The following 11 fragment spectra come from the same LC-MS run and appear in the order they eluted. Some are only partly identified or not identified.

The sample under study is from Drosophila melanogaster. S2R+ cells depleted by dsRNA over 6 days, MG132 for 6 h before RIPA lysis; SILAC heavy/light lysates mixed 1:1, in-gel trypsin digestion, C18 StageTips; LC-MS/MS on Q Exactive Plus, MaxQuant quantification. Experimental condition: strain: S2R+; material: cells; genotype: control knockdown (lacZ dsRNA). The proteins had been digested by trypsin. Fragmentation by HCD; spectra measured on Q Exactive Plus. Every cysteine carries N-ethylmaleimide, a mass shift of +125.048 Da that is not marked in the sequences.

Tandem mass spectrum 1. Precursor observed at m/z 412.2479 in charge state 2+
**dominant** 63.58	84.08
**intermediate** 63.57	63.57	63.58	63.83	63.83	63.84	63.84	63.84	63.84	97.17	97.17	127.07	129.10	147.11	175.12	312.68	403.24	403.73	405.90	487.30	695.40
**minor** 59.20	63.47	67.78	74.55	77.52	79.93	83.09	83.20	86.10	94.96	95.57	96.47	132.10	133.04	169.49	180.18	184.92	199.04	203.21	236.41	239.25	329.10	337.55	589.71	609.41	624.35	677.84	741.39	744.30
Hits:
1. KAHQAIR: 85%
Assignments: 84.08 -> imm K-NH3 | 312.68 -> y(5)++ | 487.30 -> y(4)+ | 175.12 -> y(1)+ | 695.40 -> y(6)+ | 403.73 -> prec-NH3++ | 403.24 -> prec-H2O++ | 86.10 -> imm L/I | 624.35 -> y(5)+

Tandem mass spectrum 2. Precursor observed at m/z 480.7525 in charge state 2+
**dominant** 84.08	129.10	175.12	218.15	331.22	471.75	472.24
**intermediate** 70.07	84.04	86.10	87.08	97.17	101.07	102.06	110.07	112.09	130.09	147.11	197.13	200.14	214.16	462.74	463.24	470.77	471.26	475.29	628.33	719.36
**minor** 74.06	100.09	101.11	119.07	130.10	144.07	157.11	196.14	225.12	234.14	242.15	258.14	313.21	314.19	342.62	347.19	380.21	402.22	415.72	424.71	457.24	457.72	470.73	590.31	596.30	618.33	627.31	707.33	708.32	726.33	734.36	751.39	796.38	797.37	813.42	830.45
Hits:
1. QLEDKEAK: 98%
Assignments: 472.24 -> prec-NH3++ | 129.10 -> y(1)-H2O+ | 84.08 -> imm K-NH3 | 471.75 -> prec-H2O++ | 218.15 -> y(2)+ | 147.11 -> y(1)+ | 719.36 -> y(6)+ | 86.10 -> imm L/I | 214.16 -> a(2)+ | 102.06 -> imm E | 130.09 -> y(1)-NH3+ | 475.29 -> y(4)+ | 200.14 -> y(2)-H2O+ | 101.07 -> a(1)+ | 84.04 -> imm E-H2O | 101.11 -> imm K | 590.31 -> y(5)+ | 726.33 -> b(6)-NH3+ | 796.38 -> b(7)-H2O+ | 225.12 -> b(2)-NH3+ | 596.30 -> b(5)-H2O+ | 242.15 -> b(2)+ | 797.37 -> b(7)-NH3+ | 347.19 -> y(3)+

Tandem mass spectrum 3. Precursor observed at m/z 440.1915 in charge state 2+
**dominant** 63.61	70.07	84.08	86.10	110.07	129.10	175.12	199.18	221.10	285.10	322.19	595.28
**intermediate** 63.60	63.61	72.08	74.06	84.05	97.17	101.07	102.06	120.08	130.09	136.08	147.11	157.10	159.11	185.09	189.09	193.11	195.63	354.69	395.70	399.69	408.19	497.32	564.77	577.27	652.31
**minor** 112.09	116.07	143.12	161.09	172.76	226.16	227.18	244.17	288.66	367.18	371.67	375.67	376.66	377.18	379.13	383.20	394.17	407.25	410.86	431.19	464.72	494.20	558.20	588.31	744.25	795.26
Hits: no confident match

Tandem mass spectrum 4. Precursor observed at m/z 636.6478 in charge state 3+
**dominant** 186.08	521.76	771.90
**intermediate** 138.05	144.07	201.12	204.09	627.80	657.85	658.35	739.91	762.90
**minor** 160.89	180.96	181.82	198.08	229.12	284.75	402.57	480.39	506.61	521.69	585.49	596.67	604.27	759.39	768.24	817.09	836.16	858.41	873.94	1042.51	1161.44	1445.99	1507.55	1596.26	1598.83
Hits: unknown

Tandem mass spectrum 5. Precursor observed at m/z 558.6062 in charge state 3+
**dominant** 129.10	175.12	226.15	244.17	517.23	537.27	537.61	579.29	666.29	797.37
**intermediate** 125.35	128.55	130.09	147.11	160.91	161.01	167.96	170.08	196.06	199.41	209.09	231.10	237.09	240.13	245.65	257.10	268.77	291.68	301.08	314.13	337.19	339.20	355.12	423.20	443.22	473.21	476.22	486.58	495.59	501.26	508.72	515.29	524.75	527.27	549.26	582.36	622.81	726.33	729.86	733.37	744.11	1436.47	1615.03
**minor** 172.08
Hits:
1. GDEKKEEEM[Oxidation]PAAVPK: 90%
Assignments: 244.17 -> y(2)+ | 129.10 -> y(1)-H2O+ | 666.29 -> b(12)++ | 537.61 -> prec-CH4SO+++ isotope | 226.15 -> y(2)-H2O+ | 537.27 -> prec-CH4SO+++ | 147.11 -> y(1)+ | 501.26 -> y(13)+++ | 582.36 -> y(6)+ | 240.13 -> int(PAA) | 291.68 -> y(6)++ | 473.21 -> b(8)++ | 130.09 -> y(1)-NH3+ | 339.20 -> int(PAAV) | 622.81 -> y(11)++

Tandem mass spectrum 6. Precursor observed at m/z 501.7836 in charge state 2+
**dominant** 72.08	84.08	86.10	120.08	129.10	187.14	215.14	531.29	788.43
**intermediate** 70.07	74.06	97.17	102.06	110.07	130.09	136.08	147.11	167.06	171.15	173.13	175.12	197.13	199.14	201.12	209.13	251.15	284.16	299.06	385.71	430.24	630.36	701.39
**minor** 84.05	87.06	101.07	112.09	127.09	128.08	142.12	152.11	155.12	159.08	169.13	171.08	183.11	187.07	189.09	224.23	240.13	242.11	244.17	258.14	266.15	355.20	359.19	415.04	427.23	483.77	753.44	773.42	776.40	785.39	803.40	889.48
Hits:
1. LTSAVTPTGR: 99%
Assignments: 86.10 -> imm L/I | 788.43 -> y(8)+ | 531.29 -> y(5)+ | 72.08 -> imm V | 215.14 -> b(2)+ | 187.14 -> a(2)+ | 430.24 -> y(4)+ | 630.36 -> y(6)+ | 70.07 -> imm P | 201.12 -> int(VT) | 175.12 -> y(1)+ | 197.13 -> b(2)-H2O+ | 284.16 -> b(3)-H2O+ | 74.06 -> imm T | 385.71 -> y(8)-H2O++ | 173.13 -> int(VT-CO) | 701.39 -> y(7)+ | 889.48 -> y(9)+ | 359.19 -> int(TSAV) | 240.13 -> int(SAV-H2O) | 159.08 -> int(SA) | 171.08 -> int(TS-H2O) | 183.11 -> int(VT-H2O) | 258.14 -> int(SAV) | 266.15 -> y(5)++ | 189.09 -> int(TS) | 112.09 -> imm R-NH3 | 355.20 -> b(4)-H2O+

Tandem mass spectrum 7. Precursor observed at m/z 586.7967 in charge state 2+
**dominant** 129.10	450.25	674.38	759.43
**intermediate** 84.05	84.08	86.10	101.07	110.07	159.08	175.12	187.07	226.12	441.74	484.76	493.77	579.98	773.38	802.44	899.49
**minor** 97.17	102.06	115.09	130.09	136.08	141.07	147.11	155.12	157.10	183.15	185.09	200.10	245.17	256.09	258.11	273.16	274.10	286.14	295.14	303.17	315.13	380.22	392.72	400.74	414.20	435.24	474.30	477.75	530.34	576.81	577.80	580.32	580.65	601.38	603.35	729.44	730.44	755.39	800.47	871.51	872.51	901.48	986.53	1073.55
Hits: no reliable match

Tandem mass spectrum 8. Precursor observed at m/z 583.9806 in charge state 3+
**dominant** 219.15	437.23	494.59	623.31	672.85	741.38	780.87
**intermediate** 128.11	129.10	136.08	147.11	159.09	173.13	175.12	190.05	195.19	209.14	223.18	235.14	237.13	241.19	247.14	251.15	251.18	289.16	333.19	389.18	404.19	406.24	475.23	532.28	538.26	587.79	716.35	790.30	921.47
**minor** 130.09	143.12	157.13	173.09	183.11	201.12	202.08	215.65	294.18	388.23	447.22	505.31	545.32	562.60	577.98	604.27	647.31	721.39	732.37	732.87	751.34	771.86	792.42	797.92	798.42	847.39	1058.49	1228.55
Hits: no confident match

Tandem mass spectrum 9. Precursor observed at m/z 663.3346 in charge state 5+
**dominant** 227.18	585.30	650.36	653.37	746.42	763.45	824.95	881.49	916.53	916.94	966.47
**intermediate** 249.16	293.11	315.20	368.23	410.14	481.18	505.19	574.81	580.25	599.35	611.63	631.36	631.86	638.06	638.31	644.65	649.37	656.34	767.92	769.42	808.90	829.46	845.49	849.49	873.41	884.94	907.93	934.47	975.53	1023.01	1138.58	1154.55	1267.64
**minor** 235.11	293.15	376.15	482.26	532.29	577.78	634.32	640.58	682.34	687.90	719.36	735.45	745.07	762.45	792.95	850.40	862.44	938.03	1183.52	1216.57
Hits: not identified

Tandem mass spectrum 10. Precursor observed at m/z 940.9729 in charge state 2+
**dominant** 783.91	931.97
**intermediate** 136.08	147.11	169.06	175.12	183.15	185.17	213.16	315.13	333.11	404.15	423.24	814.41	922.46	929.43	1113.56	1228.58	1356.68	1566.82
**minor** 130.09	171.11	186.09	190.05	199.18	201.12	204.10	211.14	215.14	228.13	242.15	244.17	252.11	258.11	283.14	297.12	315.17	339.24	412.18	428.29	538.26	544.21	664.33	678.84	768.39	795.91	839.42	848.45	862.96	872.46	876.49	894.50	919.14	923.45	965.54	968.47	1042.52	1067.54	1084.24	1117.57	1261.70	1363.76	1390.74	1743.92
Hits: no peptide assigned

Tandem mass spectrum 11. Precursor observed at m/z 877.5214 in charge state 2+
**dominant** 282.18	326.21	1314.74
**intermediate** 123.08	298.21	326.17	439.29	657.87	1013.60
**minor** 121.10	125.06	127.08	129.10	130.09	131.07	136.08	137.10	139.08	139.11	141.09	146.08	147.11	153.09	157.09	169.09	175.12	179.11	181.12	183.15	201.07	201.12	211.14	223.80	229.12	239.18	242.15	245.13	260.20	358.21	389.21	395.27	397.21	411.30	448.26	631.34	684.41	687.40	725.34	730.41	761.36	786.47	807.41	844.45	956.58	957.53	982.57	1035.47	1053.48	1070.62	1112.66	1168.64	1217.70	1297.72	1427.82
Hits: no confident match